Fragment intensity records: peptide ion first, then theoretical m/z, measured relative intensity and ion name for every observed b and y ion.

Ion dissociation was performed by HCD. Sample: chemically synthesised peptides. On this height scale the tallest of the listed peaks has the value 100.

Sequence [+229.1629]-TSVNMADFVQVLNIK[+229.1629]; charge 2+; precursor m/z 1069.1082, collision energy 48
<pre>
418.2499 [100] b2
631.3613 [94] b4
948.4658 [81] b7
331.2179 [71] b1
376.2757 [65] y1
517.3184 [44] b3
762.4017 [27] b5
833.4388 [13] b6
1095.5342 [13] b8
716.4868 [9] y4
1194.6027 [4] b9
</pre>

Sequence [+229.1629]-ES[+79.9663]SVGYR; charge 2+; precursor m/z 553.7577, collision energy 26
<pre>
581.3042 [100] y5
395.2037 [73] y3
175.1190 [55] y1
526.2112 [43] b2
712.3116 [34] b4
359.2128 [29] b1
932.3964 [24] b6
769.3331 [20] b5
494.2722 [16] y4
338.1823 [15] y2
748.3026 [11] y6
</pre>

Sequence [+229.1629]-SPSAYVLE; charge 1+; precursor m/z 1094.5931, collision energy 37
<pre>
735.3875 [100] b5
572.3242 [91] b4
317.2022 [66] b1
501.2870 [39] b3
834.4559 [31] b6
947.5400 [7] b7
261.1445 [4] y2
414.2550 [2] b2
778.3981 [1] y7
</pre>

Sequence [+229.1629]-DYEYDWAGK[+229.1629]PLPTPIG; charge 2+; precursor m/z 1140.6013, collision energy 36
<pre>
793.8982 [100] b9^2
915.3934 [96] b5
286.1761 [68] y3
898.9666 [65] b11^2
345.1971 [53] b1
637.3031 [38] b3
842.4246 [26] b10^2
998.0168 [18] b13^2
1101.4727 [18] b6
1172.5098 [17] b7
484.2766 [16] y5
800.3664 [16] b4
508.2605 [15] b2
1229.5312 [11] b8
1586.7892 [9] b9
694.4134 [7] y7
387.2238 [5] y4
947.4930 [5] b12^2
1108.6927 [5] y9
189.1234 [3] y2
1051.6713 [3] y8
1179.7299 [3] y10
1365.8092 [3] y11
</pre>

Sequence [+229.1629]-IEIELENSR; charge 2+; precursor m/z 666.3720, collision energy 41
<pre>
714.4235 [100] b4
472.2969 [53] b2
989.4898 [42] y8
175.1190 [38] y1
618.3206 [35] y5
827.5076 [35] b5
585.3809 [34] b3
376.1939 [31] y3
956.5502 [31] b6
860.4472 [30] y7
343.2543 [28] b1
1157.6251 [19] b8
262.1510 [10] y2
747.3632 [10] y6
505.2365 [8] y4
1070.5931 [8] b7
</pre>

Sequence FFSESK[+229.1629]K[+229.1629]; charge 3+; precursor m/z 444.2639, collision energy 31
<pre>
518.8238 [100] y5^2
592.3580 [20] y6^2
410.7865 [13] y3^2
475.3078 [11] y4^2
376.2757 [8] y1
295.1441 [4] b2
367.2704 [2] y2^2
</pre>

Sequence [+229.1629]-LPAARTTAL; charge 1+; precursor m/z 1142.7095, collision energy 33
<pre>
343.2543 [100] b1
800.4625 [60] y8
738.4824 [52] b5
1011.6149 [39] b8
511.3441 [29] b3
582.3813 [25] b4
632.3726 [14] y6
839.5300 [13] b6
940.5778 [13] b7
561.3355 [11] y5
440.3070 [8] b2
</pre>

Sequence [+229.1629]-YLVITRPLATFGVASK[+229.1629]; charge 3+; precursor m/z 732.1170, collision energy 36
<pre>
901.5587 [100] y15^2
534.3448 [78] y3
393.2336 [70] b1
605.3860 [67] b3
690.4348 [67] y5
845.0167 [60] y14^2
488.3131 [58] b6^2
1219.7247 [58] y10
506.3176 [56] b2
718.4701 [55] b4
376.2757 [48] y1
463.3078 [45] y2
837.5032 [42] y6
795.4825 [37] y13^2
938.5508 [35] y7
781.4688 [30] b12^2
831.0031 [29] b13^2
866.5216 [27] b14^2
1009.5880 [27] y8
738.9404 [25] y12^2
819.5178 [23] b5
633.4133 [22] y4
910.0376 [16] b15^2
752.9581 [13] b11^2
628.9000 [11] b9^2
688.4166 [11] y11^2
679.4239 [10] b10^2
975.6189 [9] b6
593.3815 [6] b8^2
1476.8735 [6] y12
1660.9988 [6] b13
1122.6720 [5] y9
610.3660 [4] y10^2
1357.8405 [4] b10
1504.9089 [4] b11
1561.9304 [4] b12
1732.0359 [4] b14
</pre>

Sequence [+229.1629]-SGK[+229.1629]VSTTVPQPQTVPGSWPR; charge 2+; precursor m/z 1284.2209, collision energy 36
<pre>
1349.6960 [100] y12
1218.7458 [78] b8
699.3573 [64] y6
1119.6774 [50] b7
731.4816 [49] b3
1124.5847 [42] y10
830.5500 [31] b4
1443.8572 [19] b10
272.1717 [17] y2
1018.6297 [16] b6
917.5820 [14] b5
1737.8918 [12] y16
798.4257 [10] y7
1252.6433 [10] y11
1448.7645 [10] y13
722.4322 [9] b10^2
1126.1234 [9] y19^2
175.1190 [8] y1
317.2022 [8] b1
899.4734 [7] y8
1549.8121 [7] y14
458.2510 [6] y3
1027.5320 [5] y9
602.3045 [4] y5
834.9879 [4] b12^2
885.5117 [4] b13^2
1650.8599 [4] y15
1869.0846 [4] b14
545.2831 [3] y4
1836.9603 [3] y17
374.2237 [2] b2
935.0460 [2] b14^2
1097.6127 [2] y18^2
</pre>

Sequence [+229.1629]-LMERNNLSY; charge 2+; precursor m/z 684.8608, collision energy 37
<pre>
603.3373 [100] b3
474.2948 [30] b2
494.2658 [24] b6^2
1026.4673 [22] y8
343.2543 [21] b1
182.0812 [16] y1
766.3842 [15] y6
269.1132 [13] y2
380.2229 [11] b4^2
594.3239 [10] b8^2
987.5243 [10] b6
437.2443 [8] b5^2
550.8078 [6] b7^2
895.4268 [6] y7
873.4814 [4] b5
759.4385 [3] b4
</pre>